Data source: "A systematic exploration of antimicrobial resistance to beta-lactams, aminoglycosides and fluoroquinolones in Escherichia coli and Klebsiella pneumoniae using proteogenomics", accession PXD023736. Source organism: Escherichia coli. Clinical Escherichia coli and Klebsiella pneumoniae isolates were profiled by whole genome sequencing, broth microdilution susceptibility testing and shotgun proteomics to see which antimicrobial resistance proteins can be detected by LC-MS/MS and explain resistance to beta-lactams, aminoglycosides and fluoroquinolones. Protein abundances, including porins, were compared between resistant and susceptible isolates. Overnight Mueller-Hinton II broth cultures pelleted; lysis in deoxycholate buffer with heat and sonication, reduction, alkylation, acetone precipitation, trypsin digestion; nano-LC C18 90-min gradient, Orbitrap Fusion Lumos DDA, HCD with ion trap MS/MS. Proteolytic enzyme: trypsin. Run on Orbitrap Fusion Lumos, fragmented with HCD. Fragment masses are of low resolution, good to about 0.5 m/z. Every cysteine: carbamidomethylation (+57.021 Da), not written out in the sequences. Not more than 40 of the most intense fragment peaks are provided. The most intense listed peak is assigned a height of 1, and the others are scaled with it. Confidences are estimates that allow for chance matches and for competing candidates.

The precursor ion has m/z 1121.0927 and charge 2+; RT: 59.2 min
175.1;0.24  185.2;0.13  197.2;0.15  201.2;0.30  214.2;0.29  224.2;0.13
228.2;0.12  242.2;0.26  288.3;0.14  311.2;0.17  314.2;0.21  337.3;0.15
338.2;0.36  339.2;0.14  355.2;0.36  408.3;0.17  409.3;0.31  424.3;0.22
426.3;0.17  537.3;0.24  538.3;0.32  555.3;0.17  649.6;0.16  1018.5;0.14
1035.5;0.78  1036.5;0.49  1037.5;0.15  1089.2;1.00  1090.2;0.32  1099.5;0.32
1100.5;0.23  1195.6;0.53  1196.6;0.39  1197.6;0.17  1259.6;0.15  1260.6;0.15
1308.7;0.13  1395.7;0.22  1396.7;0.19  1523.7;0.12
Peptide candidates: {"QLLAEVQSICPPGVTIM(ox)NVR": "90%"}
Chemical formula: C96H165N27O30S2 | Precursor mass error: +2.3 ppm | Share of listed intensity explained: 38% | Bonds covered: 7 of 19 | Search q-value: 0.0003 | Protein match: UTP--glucose-1-phosphate uridylyltransferase (galF, P0AAB7) | Location: 84-103 | Organism: Escherichia coli | Order not shown by the fragments: Q1-L2, V6-I9, P11-V19
Interpreted peaks: 175.1 [y1] | 214.2 [a2] | 224.2 [b2-H2O] | 242.2 [b2] | 337.3 [b3-H2O] | 338.2 [b3-NH3] | 355.2 [b3] | 408.3 [b4-H2O] | 409.3 [b4-NH3] | 426.3 [b4] | 537.3 [b5-H2O] | 538.3 [b5-NH3] | 555.3 [b5] | 1099.5 [y10] | 1100.5 [y10 M+1] | 1259.6 [y11] | 1308.7 [a12]